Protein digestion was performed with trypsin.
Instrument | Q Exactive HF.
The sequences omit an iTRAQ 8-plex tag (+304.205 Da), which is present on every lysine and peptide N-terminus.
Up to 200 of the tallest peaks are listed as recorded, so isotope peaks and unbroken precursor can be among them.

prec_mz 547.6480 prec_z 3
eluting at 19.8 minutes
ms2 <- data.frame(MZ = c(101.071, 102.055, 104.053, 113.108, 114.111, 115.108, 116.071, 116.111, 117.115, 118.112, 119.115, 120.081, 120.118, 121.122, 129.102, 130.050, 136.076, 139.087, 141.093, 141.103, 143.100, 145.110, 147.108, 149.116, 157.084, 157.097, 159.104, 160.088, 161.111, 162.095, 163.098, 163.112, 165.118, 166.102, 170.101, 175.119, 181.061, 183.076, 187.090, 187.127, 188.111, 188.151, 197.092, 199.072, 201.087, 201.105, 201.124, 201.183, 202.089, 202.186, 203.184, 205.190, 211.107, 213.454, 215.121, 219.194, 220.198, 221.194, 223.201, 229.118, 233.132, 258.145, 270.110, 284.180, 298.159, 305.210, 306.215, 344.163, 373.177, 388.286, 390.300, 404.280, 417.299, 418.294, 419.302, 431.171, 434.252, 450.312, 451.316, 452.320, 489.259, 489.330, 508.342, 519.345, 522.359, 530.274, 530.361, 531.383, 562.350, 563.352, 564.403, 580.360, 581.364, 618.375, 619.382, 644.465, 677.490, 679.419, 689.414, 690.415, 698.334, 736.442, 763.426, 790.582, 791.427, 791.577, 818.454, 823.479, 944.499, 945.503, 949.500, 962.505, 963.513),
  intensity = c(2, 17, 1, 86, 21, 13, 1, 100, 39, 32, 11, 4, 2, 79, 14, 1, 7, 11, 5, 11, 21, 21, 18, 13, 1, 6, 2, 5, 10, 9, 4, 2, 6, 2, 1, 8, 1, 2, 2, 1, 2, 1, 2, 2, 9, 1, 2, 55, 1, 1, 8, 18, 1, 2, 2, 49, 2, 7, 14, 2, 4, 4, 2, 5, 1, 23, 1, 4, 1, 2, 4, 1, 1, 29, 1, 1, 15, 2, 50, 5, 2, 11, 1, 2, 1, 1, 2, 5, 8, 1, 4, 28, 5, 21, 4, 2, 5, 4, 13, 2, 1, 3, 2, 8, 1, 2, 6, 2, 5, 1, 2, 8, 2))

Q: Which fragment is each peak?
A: 102.055 is immonium E | 113.108 is reporter | 114.111 is reporter | 115.108 is reporter | 116.111 is reporter | 117.115 is reporter | 118.112 is reporter | 119.115 is reporter | 120.118 is reporter | 121.122 is reporter | 305.210 is cleaved tag | 306.215 is cleaved tag isotope | 390.300 is a1 | 418.294 is b1 | 451.316 is y1 | 452.320 is y1 isotope | 489.330 is b2 | 562.350 is y2-H2O | 563.352 is y2-H2O isotope | 580.360 is y2 | 581.364 is y2 isotope | 618.375 is b3 | 619.382 is b3 isotope | 679.419 is y3 | 689.414 is b4 | 690.415 is b4 isotope | 736.442 is y4 | 818.454 is b5 | 823.479 is y5 | 944.499 is b7-H2O | 945.503 is b7-H2O isotope | 962.505 is b7 | 963.513 is b7 isotope

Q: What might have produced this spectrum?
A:
* LAEAESGVEK (very strong, 99%)